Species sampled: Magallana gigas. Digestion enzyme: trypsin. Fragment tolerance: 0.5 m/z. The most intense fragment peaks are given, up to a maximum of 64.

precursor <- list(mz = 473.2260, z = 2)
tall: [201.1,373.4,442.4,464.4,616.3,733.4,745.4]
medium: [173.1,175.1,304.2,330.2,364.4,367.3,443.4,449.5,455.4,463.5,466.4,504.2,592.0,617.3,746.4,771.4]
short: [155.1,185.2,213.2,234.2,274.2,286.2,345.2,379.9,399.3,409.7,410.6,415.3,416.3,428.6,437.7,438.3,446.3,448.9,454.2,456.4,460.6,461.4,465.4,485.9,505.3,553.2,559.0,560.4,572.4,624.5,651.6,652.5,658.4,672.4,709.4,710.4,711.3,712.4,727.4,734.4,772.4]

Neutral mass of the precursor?
944.437 Da. Working: subtract the proton mass 1.00728 from the m/z, then multiply by 2.

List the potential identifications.
AEEC(pam)PAVR
Match confidence: 0.90

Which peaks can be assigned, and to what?
y1 = 175.1, y2 = 274.2, y3 = 345.2, y4 = 442.4, y5 = 616.3, y6 = 745.4, y6++ = 373.4, y7++ = 437.7, b2 = 201.1, b3 = 330.2, b4 = 504.2, b6 = 672.4, b7 = 771.4, y6-H2O = 727.4, y6-H2O++ = 364.4, a2 = 173.1, parent-H2O++ = 464.4, y4 M+1 = 443.4, b4 M+1 = 505.3, y5 M+1 = 617.3, y6 M+1 = 746.4, b7 M+1 = 772.4

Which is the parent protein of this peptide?
Protein disulfide-isomerase (CGI_10026048, K1Q6X5), residues 304 to 311; number of other genes with the same peptide: 5.

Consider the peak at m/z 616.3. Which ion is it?
m/z 616.3: y5, the last 5 residues (CPAVR), charge 1+.

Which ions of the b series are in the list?
b2, b3, b4, b6 and b7.

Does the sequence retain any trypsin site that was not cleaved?
The peptide contains none.